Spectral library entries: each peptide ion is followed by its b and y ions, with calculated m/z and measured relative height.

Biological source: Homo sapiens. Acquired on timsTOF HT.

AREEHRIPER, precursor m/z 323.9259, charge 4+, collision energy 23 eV
[228.146, 21] (b2)
[304.162, 28] (y2)
[335.703, 21] (y5 2+)
[357.188, 14] (b3)
[390.199, 23] (b6 2+)
[401.214, 100] (y3)
[404.233, 20] (y6 2+)
[468.754, 30] (y7 2+)
[486.231, 26] (b4)
[514.298, 28] (y4)
[623.290, 27] (b5)

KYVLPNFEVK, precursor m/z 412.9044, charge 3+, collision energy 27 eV
[292.166, 88] (b2)
[375.224, 25] (y3)
[391.234, 100] (b3)
[504.318, 70] (b4)
[522.292, 33] (y4)
[636.335, 22] (y5)
[715.414, 32] (b6)
[733.388, 27] (y6)
[862.482, 31] (b7)

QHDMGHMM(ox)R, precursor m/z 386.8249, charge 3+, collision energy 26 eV
[322.154, 37] (y2)
[324.141, 42] (y5 2+)
[353.640, 100] (b6 2+)
[419.160, 32] (b7 2+)
[447.175, 60] (y7 2+)
[453.195, 27] (y3)
[512.192, 66] (b4)
[515.704, 66] (y8 2+)
[590.254, 58] (y4)
[647.275, 32] (y5)
[893.343, 38] (y7)

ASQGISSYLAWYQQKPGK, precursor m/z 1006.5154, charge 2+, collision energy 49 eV
[301.187, 60] (y3)
[344.156, 100] (b4)
[429.282, 71] (y4)
[457.241, 30] (b5)
[544.273, 24] (b6)
[557.341, 18] (y5)
[631.305, 46] (b7)
[685.399, 30] (y6)
[794.368, 24] (b8)
[848.462, 68] (y7)
[907.452, 22] (b9)
[978.489, 38] (b10)
[1034.542, 26] (y8)
[1105.579, 62] (y9)
[1164.568, 35] (b11)
[1218.663, 65] (y10)
[1327.632, 19] (b12)
[1468.758, 36] (y12)
[1555.790, 24] (y13)

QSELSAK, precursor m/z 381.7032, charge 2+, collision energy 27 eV
[216.098, 5] (b2)
[218.150, 18] (y2)
[305.182, 100] (y3)
[345.140, 5] (b3)
[418.266, 73] (y4)
[458.225, 7] (b4)
[545.257, 6] (b5)
[547.309, 58] (y5)
[616.294, 21] (b6)
[634.341, 65] (y6)

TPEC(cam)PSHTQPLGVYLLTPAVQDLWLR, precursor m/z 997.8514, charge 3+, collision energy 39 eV
[465.264, 100] (y7 2+)
[474.282, 32] (y3)
[549.309, 52] (y9 2+)
[624.788, 31] (b11 2+)
[702.832, 60] (b13 2+)
[784.364, 46] (b14 2+)
[840.906, 54] (b15 2+)
[947.972, 31] (b17 2+)
[1038.431, 30] (b9)
[1097.610, 23] (y9)
[1198.658, 43] (y10)

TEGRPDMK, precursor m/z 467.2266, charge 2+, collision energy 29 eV
[278.153, 27] (y2)
[444.220, 39] (b4)
[656.300, 100] (b6)
[703.356, 24] (y6)
[787.340, 24] (b7)
[832.398, 23] (y7)